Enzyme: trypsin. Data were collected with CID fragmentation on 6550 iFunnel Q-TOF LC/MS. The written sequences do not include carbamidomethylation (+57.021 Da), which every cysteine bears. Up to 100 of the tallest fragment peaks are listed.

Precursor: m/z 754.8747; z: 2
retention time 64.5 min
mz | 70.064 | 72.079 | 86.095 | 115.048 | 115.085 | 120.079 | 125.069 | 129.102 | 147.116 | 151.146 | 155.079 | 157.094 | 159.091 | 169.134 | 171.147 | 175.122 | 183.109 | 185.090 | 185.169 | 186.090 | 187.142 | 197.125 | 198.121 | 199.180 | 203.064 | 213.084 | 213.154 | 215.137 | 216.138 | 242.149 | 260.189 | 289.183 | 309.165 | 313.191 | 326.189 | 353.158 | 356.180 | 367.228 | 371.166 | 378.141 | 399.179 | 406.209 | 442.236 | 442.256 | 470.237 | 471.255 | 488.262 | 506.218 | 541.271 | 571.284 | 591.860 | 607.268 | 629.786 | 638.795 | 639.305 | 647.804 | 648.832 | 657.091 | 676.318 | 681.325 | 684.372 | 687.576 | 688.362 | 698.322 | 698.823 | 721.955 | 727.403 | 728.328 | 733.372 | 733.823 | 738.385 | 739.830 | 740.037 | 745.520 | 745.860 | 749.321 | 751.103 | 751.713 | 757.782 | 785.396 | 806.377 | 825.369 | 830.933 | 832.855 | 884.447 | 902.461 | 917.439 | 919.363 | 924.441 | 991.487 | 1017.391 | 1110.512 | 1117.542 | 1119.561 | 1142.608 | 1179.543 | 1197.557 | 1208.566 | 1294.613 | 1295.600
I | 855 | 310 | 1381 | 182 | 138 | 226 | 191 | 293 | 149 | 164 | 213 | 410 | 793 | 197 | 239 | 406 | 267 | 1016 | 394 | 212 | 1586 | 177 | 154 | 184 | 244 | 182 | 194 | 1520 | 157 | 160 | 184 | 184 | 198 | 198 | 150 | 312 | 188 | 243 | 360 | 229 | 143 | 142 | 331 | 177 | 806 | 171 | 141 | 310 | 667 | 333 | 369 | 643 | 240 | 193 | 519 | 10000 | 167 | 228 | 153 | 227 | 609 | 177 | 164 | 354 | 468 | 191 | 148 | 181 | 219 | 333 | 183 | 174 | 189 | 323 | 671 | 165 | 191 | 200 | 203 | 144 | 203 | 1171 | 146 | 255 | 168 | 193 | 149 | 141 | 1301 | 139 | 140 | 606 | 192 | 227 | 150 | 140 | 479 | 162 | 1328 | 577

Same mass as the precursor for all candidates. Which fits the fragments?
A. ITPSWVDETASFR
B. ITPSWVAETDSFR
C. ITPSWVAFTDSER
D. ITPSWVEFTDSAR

C, namely ITPSWVAFTDSER. The number of matched b and y ions is 10 for A, 11 for B, 13 for C and 10 for D.

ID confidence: very strong, 99%
Fragment ions:
70.06	immonium P
72.08	immonium V
86.10	immonium L/I
120.08	immonium F
159.09	immonium W
175.12	y1
185.09	internal PS
187.14	a2
197.13	b2-H2O
203.06	internal DS
215.14	b2
470.24	internal PSWV
506.22	y4
541.27	internal PSWVA
607.27	y5
638.80	y11-H2O 2+
639.31	y11-NH3 2+
647.80	y11 2+
684.37	b6
698.32	y12 2+
698.82	y12 2+ 13C
745.86	precursor-H2O 2+
825.37	y7
902.46	b8
924.44	y8
1110.51	y9
1179.54	y10-H2O
1197.56	y10
1294.61	y11